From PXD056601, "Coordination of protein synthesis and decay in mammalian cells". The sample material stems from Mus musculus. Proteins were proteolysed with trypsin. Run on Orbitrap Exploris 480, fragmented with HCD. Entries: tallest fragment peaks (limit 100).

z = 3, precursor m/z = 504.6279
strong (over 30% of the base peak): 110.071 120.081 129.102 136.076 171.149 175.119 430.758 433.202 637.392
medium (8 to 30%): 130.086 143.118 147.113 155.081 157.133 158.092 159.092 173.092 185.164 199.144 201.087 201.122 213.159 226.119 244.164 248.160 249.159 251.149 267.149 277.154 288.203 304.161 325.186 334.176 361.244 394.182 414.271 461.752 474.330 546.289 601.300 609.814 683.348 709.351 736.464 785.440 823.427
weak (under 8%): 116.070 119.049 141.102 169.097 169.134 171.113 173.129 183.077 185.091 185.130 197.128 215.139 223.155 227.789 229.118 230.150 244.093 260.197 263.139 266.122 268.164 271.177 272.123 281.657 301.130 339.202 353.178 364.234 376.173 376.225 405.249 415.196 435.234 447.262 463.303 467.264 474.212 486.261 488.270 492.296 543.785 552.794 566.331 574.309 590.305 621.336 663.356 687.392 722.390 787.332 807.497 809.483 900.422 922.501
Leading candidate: HQQPVLPAGLQVPK (strong)
Calculated monoisotopic mass: 1510.8620 Da; Organism: Mus musculus; Measured neutral mass: 1510.862 Da
Fragment ions: 110.071 immonium H; 129.102 y1-H2O; 130.086 y1-NH3; 147.113 y1; 244.164 y2; 266.122 b2; 376.173 b3-H2O; 394.182 b3; 405.249 y8 2+; 474.212 b4-NH3; 590.305 b5; 809.483 y8